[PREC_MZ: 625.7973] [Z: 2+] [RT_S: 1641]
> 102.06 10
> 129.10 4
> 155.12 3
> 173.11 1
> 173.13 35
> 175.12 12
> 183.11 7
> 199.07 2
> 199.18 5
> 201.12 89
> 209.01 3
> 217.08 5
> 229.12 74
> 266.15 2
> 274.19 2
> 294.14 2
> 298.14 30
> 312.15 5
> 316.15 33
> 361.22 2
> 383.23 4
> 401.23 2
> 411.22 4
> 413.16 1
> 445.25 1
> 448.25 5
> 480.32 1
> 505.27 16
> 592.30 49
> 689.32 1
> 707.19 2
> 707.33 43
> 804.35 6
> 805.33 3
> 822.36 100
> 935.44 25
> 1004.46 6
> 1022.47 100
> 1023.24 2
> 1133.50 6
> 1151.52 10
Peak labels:
1022.47  y10
822.36  y8
201.12  a2
229.12  b2
592.30  y6
707.33  y7
316.15  b3
298.14  b3-H2O
935.44  y9
505.27  y5
175.12  y1
1151.52  y11
102.06  E immonium
1004.46  y10-H2O
1133.50  y11-H2O
804.35  y8-H2O
448.25  y4
217.08  internal ES
411.22  b4-H2O
805.33  y8-NH3
361.22  y3
199.07  internal ES-H2O
274.19  y2
689.32  y7-H2O
Possible sequences:
  VESIDDSGSSVR (0.99)
Precursor mass error: +1.1 ppm | Explained intensity: 89% | Bond coverage: 11 of 11 | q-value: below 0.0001 | Observed mass: 1249.580 Da | Residues whose order the peaks leave open: none

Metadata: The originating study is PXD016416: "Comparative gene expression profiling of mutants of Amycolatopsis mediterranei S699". The sample was taken from Amycolatopsis mediterranei S699. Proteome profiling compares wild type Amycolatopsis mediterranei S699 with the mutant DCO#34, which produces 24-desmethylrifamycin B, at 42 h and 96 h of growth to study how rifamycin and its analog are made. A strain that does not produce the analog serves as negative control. Conditions of this sample: material: cells. The sample was digested using trypsin. The instrument was Q Exactive.